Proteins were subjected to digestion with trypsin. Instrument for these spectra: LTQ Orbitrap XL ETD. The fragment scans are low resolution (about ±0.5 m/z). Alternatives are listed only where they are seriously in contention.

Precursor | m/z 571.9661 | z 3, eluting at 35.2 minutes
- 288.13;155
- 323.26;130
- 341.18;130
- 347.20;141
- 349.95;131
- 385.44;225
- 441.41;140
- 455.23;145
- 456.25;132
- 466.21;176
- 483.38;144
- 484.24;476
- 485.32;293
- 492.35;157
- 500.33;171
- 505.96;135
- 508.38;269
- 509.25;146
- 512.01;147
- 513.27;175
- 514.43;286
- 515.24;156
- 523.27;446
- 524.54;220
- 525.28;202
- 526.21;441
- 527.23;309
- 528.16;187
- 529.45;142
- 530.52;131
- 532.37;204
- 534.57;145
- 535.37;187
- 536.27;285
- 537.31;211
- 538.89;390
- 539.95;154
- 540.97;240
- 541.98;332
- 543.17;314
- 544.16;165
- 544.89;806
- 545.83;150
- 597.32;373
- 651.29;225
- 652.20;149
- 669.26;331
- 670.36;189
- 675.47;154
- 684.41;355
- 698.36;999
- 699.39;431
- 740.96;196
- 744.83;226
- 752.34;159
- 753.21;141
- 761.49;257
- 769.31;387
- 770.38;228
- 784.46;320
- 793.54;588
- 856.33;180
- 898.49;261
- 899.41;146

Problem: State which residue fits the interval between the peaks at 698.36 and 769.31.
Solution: Gap: 70.95 | Match: alanine (A) | Residue mass: 71.04

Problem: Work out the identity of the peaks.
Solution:
mz,ion
347.20,y3+ +LSK
484.24,y4+ +H
597.32,y5+ +I
698.36,y6+ +T
769.31,y7+ +A
385.44,y7++
898.49,y8+ +E
523.27,y9++ +M(ox)
744.83,y13++
793.54,y14++ +P
341.18,b3+ +KPD
455.23,b4+ +N
669.26,b6+ +IT
684.41,b12++
740.96,b13++ +L
784.46,b14++ +S
466.21,y4-H2O+
651.29,b6-H2O+
670.36,b6+ isotope
699.39,y6+ isotope
770.38,y7+ isotope
899.41,y8+ isotope

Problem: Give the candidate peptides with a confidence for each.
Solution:
  KPDNITM(ox)EATIHLSK - 99%

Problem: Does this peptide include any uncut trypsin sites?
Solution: Zero.

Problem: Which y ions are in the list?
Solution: y3, y4, y5, y6, y7, y8, y9, y13 and y14.

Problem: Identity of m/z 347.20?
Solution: The signal at m/z 347.20 is annotated y3+: the last 3 residues (LSK), charge 1+.

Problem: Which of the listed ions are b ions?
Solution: b3, b4, b6, b12, b13 and b14.